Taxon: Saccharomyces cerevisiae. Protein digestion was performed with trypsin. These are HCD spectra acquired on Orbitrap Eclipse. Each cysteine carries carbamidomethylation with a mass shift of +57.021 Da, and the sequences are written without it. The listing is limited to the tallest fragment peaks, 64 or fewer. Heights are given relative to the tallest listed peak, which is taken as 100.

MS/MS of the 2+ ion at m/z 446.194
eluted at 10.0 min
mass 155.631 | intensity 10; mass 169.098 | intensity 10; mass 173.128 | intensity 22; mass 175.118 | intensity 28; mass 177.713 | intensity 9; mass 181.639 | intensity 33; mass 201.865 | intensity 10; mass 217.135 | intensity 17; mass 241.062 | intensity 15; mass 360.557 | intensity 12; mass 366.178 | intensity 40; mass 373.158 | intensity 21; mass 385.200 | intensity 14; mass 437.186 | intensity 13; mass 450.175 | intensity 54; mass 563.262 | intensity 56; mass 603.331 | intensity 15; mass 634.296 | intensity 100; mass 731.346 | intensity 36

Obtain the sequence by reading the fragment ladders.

Charge 2+ and m/z 446.194 put the neutral mass of the precursor at 890.373 Da.

y ions in order from the C-terminus, measured from water plus a proton (19.018):
y1 175.118: +156.100 = R
y3 450.175: +275.057 = possibly C(+57.02) + D
y4 563.262: +113.087 = L/I
y5 634.296: +71.034 = A
y6 731.346: +97.050 = P
Between the last y ion and the whole peptide (MH+): 160.03 = C(+57.02)

That gives CPAL(275.057 Da)R; these steps do not settle the rest. L stands for leucine or isoleucine, which have the same mass.

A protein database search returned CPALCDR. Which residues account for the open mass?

The gap of 275.057 is C[Carbamidomethyl]D, calculated 275.058.
Peptide mass: 890.374 Da (calculated).

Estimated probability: 99%
Fragment ions: int. PA (169.098), y1 (175.118), y6²⁺ (366.178), precursor-H2O²⁺ (437.186), y3 (450.175), y4 (563.262), y5 (634.296), y6 (731.346)